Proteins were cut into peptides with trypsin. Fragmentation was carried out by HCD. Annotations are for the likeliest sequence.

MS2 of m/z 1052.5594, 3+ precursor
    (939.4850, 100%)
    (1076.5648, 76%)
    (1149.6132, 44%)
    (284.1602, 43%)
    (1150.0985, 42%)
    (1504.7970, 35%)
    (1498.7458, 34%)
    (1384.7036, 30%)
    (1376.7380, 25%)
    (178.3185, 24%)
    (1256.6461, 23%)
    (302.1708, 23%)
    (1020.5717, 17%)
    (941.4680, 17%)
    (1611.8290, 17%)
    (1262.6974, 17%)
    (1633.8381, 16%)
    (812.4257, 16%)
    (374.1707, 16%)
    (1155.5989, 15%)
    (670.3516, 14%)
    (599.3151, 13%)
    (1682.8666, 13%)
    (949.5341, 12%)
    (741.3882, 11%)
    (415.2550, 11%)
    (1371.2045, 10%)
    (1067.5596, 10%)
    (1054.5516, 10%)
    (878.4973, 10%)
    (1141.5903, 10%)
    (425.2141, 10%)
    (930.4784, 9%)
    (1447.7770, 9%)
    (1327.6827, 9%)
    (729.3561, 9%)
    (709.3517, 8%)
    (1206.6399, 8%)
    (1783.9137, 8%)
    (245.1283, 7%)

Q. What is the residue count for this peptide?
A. The peptide has 31 residues.

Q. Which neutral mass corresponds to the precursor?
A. Taking the proton mass 1.00728 off the m/z and then multiplying by 3 gives 3154.656 Da.

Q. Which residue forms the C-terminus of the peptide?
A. Lysine (K).

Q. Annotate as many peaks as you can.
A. internal-FP (245.1283), b3-H2O (284.1602), b3 (302.1708), b4 (415.2550), y5 (599.3151), y6 (670.3516), y7 (741.3882), y8 (812.4257), y9 (941.4680), y10 (1054.5516), y22-H2O^2 (1067.5596), y22^2 (1076.5648), y23-NH3^2 (1141.5903), y23^2 (1150.0985), y11 (1155.5989), y24^2 (1206.6399), y12 (1256.6461), y13 (1327.6827), y27^2 (1371.2045), y14 (1384.7036), y15 (1498.7458), y16 (1611.8290), y17 (1682.8666), y18 (1783.9137)

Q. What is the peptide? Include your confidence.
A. STLINNTLFPLSATALNGATTLEAAAHDSIK (secure, 99%)

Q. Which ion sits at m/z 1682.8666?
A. m/z 1682.8666, ion y17, the last 17 residues (ALNGATTLEAAAHDSIK), charge 1+.

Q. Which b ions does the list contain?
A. b3 and b4.